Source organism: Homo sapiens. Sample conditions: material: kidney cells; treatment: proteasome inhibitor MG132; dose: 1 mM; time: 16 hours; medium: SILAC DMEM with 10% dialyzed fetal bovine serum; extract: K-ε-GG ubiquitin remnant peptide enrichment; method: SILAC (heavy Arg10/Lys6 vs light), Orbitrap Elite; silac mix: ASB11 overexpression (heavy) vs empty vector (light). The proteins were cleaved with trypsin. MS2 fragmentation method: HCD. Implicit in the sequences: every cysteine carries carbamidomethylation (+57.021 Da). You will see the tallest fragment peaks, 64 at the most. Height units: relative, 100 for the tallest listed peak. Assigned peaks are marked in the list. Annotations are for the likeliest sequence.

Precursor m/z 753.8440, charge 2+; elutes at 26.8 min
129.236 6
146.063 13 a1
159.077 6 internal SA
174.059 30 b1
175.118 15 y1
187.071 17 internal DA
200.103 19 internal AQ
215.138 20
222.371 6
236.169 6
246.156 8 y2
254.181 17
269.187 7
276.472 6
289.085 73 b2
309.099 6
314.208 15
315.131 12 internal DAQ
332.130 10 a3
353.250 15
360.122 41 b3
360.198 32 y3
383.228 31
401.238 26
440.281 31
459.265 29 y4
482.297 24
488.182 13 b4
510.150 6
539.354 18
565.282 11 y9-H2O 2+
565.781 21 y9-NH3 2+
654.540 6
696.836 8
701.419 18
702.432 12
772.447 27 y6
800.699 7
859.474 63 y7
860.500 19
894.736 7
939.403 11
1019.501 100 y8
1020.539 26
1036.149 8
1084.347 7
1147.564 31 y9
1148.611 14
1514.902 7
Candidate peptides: {"[+42.0106]-MDAQCSAK[+114.0429]VNAR": 0.99}
Elemental formula: C58H99N21O22S2
Backbone bonds with an ion: 10 of 11
Source protein: Choline-phosphate cytidylyltransferase A (PCYT1A, P49585)
Protein positions: 1-12
Organism: Homo sapiens
Precursor neutral mass: 1505.673 Da